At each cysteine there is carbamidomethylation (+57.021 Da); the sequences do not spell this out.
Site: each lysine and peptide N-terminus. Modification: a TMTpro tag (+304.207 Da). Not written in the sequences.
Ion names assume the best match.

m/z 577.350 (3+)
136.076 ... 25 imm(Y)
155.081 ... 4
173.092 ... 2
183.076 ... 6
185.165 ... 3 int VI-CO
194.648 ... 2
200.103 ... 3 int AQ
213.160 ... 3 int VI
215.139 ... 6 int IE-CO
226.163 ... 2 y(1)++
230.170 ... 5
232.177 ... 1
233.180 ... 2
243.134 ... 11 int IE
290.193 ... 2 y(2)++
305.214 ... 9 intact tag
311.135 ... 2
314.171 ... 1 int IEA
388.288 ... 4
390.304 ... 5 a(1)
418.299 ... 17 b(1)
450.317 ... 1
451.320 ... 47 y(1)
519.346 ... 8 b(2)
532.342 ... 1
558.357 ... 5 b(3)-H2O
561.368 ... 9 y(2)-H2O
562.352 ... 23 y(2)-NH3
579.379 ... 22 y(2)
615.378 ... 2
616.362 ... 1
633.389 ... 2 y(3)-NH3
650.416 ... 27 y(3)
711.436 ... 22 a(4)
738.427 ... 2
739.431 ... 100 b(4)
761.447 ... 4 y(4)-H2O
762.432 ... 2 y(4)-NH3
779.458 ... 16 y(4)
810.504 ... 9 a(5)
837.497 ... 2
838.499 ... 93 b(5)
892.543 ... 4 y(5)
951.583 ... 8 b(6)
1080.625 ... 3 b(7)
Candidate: ITGYVIEAQK
How sure: high, 99%
PTMs: only the fixed ones; Elemental formula: C67[13C]14H134N14[15N]4O22; Bond coverage: 8 of 9; Source protein: Titin (TTN, A0A9F5I8Y1); Protein positions: 20290-20299; Species: Python bivittatus; Measured neutral mass: 1729.028 Da

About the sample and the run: Taxonomy: Python bivittatus. The sample: material: heart ventricle tissue; mixed: pooled feeding timepoints (TMT multiplex). The proteins were cleaved with trypsin. Note that the instrument was Q Exactive HF-X. Fragment m/z values are singly charged equivalents where a charge could be assigned, and as recorded otherwise.